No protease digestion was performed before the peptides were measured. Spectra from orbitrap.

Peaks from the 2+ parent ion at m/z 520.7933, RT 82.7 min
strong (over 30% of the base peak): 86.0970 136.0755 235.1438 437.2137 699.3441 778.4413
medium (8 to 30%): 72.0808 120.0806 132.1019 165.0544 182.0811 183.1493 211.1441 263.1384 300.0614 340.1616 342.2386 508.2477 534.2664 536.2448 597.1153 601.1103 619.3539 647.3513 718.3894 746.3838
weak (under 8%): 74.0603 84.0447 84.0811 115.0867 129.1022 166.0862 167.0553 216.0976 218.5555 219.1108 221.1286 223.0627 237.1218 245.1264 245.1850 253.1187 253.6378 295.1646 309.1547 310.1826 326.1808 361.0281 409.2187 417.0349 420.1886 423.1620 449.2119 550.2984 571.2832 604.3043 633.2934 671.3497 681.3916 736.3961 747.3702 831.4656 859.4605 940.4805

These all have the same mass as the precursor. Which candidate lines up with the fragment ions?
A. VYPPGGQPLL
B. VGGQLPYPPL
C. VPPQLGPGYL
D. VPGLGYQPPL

A, namely VYPPGGQPLL. Matches (b and y ions) = 8 for A, 1 for B, 3 for C and 1 for D.

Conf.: very strong
Matched peaks: y_1 132.1019 | y_2 245.1850 | y_3 342.2386 | y_7 681.3916 | y_8 778.4413 | b_2 263.1384 | b_6 571.2832 | b_7 699.3441 | b_2-H2O 245.1264 | a_2 235.1438 | a_7 671.3497 | PPGG internal 309.1547 | PGGQ internal 340.1616 | PPGGQ internal 437.2137 | PPGGQP internal 534.2664 | PGGQPL internal 550.2984 | imm. V 72.0808 | imm. Q-NH3 84.0447 | imm. L/I 86.0970 | imm. Y 136.0755